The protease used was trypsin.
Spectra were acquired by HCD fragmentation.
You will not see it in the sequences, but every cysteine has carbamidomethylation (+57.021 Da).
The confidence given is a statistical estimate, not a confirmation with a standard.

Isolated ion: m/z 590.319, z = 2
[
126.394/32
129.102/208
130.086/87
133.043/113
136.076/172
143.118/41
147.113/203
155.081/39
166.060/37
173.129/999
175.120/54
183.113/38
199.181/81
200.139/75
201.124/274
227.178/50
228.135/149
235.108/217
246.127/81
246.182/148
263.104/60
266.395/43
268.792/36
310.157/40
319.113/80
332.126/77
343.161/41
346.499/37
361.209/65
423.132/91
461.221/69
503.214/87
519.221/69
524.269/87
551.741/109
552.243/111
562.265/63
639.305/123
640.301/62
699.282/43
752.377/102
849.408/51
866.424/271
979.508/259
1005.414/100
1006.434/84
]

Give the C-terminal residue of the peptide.
It is lysine (K).

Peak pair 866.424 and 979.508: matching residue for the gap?
Gap 113.084: leucine or isoleucine (L/I), residue mass 113.084.

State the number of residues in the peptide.
10 amino acid residues.

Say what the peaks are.
147.11: y1 +K; 246.18: y2 +V; 361.21: y3 +D; 524.27: y4 +Y; 639.31: y5 +D; 752.38: y6 +L; 866.42: y7 +N; 979.51: y8 +L; 201.12: b2 +SI; 129.10: y1-18; 130.09: y1-17; 849.41: y7-17; 183.11: b2-18; 173.13: a2; 199.18: int(IL-28); 200.14: int(LN-28); 227.18: int(IL); 228.14: int(LN); 343.16: int(NLD); 136.08: immonium Y

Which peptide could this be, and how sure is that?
{"SILNLDYDVK": 0.99}

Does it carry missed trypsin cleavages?
No.

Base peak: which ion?
The identity of the m/z 173.129 peak is a2: the first 2 residues (SI), charge 1+, minus CO.

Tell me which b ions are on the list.
b2.